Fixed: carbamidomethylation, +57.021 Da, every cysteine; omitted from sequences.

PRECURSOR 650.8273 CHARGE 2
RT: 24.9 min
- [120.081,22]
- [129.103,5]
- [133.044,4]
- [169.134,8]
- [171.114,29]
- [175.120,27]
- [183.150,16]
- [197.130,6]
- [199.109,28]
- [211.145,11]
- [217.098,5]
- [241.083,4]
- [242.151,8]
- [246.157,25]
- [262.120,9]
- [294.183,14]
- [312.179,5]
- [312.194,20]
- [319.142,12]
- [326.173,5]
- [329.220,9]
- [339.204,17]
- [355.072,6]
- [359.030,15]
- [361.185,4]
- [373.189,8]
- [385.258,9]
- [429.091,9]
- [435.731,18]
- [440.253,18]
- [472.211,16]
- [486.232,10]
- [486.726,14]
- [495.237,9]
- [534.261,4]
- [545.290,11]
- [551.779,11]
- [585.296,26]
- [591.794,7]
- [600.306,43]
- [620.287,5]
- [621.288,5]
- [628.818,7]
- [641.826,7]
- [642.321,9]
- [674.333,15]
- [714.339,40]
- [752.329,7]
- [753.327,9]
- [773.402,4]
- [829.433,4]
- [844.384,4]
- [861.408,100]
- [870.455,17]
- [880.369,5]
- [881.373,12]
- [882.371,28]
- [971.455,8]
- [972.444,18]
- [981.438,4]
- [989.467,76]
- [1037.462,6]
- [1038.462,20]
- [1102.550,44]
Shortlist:
#1 TPLQFELCHR: confident, 99%
Modified residues: only the fixed ones | Theoretical neutral mass: 1299.6394 Da | Error: +0.5 ppm | Intensity explained: 57% | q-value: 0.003 | Species: Homo sapiens | Precursor neutral mass: 1299.640 Da | Residues the ladder does not order: none
Fragment annotation:
120.081: imm(F)
133.044: imm(C(cam))
171.114: a2
175.120: y1
183.150: int PL-28
199.109: b2
211.145: int PL
242.151: int LQ
294.183: b3-18
312.179: y2
312.194: b3
339.204: int PLQ
440.253: b4
472.211: y3
486.232: y7-18(2+)
486.726: y7-17(2+)
495.237: y7(2+)
551.779: y8(2+)
585.296: y4
591.794: y9-17(2+)
600.306: y9(2+)
641.826: precursor-18(2+)
642.321: precursor-17(2+)
714.339: y5
844.384: y6-17
861.408: y6
1102.550: y8

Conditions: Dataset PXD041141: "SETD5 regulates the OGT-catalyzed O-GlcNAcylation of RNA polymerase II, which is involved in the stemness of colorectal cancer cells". Species: Homo sapiens. The study asks how SETD5 drives stemness of colorectal cancer cells and whether it mediates OGT-catalyzed O-GlcNAcylation of RNA polymerase II. For mass spectrometry, Flag-tagged SETD5 was expressed in HEK293T cells together with OGT under OGA inhibitor (Thiamet-G) treatment, immunoprecipitated, and gel-digested to map its O-GlcNAcylation sites. Sample conditions: strain: HEK293T; material: cells, anti-FLAG immunoprecipitate (SETD5 gel band); genotype: Flag-SETD5 and OGT overexpression; treatment: Thiamet-G (OGA inhibitor); extract: anti-FLAG immunoprecipitation, in-gel tryptic digest. The digesting enzyme was trypsin. Measured on Orbitrap Fusion Lumos (HCD).